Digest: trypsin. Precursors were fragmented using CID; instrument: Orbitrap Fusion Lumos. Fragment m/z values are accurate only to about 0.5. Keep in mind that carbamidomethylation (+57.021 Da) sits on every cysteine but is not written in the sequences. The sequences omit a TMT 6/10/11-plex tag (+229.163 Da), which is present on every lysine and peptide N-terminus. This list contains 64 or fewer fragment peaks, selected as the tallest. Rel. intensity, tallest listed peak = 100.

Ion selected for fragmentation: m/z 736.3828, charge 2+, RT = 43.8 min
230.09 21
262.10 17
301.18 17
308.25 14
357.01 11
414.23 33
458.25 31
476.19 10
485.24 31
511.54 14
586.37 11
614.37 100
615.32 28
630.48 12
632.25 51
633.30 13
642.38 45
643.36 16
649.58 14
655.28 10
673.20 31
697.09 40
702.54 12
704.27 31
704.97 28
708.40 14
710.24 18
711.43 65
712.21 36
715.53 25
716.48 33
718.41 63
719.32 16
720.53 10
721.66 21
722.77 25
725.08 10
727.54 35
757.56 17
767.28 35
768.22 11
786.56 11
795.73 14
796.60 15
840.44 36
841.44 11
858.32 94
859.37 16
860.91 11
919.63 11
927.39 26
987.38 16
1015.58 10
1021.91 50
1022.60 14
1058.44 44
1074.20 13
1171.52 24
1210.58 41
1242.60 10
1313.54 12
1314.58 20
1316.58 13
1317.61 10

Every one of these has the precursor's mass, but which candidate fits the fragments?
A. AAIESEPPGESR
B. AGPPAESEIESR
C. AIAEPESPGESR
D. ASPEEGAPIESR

Candidate C.

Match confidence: 0.99
Labelled peaks: 262.10 [y2] | 301.18 [b1] | 414.23 [b2] | 485.24 [b3] | 586.37 [a4 or y11^2] | 614.37 [b4] | 615.32 [b4 iso1] | 632.25 [y6] | 633.30 [y6 iso1] | 711.43 [b5] | 727.54 [precursor-H2O^2] | 840.44 [b6] | 841.44 [b6 iso1] | 858.32 [y8] | 859.37 [y8 iso1] | 927.39 [b7] | 987.38 [y9] | 1058.44 [y10] | 1171.52 [y11] | 1210.58 [b10]